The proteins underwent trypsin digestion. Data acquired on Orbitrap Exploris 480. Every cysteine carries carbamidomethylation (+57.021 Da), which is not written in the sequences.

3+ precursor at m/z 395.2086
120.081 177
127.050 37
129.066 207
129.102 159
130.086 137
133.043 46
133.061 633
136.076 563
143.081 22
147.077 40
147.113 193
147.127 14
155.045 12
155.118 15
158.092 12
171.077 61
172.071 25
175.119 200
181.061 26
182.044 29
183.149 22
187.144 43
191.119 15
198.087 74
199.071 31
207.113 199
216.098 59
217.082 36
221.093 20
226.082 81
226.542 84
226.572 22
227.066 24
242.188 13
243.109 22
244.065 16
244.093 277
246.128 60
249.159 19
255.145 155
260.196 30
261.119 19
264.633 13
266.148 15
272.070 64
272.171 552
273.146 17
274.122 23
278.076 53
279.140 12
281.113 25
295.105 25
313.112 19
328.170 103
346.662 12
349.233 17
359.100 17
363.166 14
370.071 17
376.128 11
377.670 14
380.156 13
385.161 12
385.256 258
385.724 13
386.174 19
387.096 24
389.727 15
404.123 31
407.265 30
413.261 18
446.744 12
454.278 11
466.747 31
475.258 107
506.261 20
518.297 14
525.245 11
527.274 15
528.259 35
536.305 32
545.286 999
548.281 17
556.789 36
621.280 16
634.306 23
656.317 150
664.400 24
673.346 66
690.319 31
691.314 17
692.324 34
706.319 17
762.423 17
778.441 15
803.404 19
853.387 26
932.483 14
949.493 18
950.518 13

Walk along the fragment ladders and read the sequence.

The precursor sits at m/z 395.2086 with charge 3+, so the neutral mass is 1182.604 Da.

The y series is read from the C-terminus and starts from water plus a proton (19.018):
y1 147.113: +128.095 = K
y2 260.196: +113.083 = L/I
y3 407.265: +147.069 = F
y4 536.305: +129.040 = E
y5 664.400: +128.095 = K
y6 778.441: +114.041 = N
Remainder from the last y ion to MH+: 405.17 = an unread stretch

Sequence with mass gaps: (405.17 Da)NKEFLK. Any L could be I.

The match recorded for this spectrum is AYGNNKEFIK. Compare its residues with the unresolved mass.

- AYGN: calculated 405.165, observed 405.17
The peptide's calculated mass is 1182.603 Da.

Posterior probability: 99%
Fragment ions: y1 (147.113); y2 (260.196); y3 (407.265); y4 (536.305); y5 (664.400); y6 (778.441); y6 2+ (389.727); y7 2+ (446.744); y8 2+ (475.258); y9 2+ (556.789); y1-H2O (129.102); y1-NH3 (130.086); y4-H2O (518.297); y8-NH3 (932.483); y8-NH3 2+ (466.747); y9-NH3 2+ (548.281); b3-H2O (274.122); a2 (207.113); immonium F (120.081); immonium Y (136.076)